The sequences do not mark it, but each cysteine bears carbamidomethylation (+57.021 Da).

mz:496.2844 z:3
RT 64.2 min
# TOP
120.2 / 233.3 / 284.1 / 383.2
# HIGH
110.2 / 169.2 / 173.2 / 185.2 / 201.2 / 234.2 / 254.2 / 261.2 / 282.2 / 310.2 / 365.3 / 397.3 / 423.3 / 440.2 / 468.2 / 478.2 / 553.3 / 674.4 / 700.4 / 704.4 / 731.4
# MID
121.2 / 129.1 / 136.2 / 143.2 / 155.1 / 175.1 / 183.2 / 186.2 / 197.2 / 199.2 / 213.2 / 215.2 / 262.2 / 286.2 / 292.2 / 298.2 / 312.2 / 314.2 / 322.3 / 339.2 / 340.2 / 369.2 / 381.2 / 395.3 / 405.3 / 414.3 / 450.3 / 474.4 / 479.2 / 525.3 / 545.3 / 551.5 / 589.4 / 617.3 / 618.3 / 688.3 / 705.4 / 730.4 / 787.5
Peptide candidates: {"(+26)-RADAIFIEELRK": "likely, 80%", "another sequence or form": "long shot, 20%"}
Neutral mass: 1485.831 Da
What each peak is: 120.2 (F immonium), 129.1 (y1-H2O), 155.1 (a1), 183.2 (b1), 185.2 (b3^2), 254.2 (b2), 286.2 (y2-NH3), 369.2 (b3), 440.2 (b4), 468.2 (y7^2), 545.3 (y4), 553.3 (b5), 617.3 (y10^2), 674.4 (y5), 700.4 (b6), 787.5 (y6)

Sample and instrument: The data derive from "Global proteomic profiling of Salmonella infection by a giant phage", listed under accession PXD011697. Recorded for this sample: organism: Salmonella enterica serovar Typhimurium; material: cells; medium: M9CA medium with glucose. Proteolytic enzyme: trypsin. The mass spectrometer used for acquisition was Orbitrap Fusion Lumos. Fragment masses are of low resolution, good to about 0.5 m/z.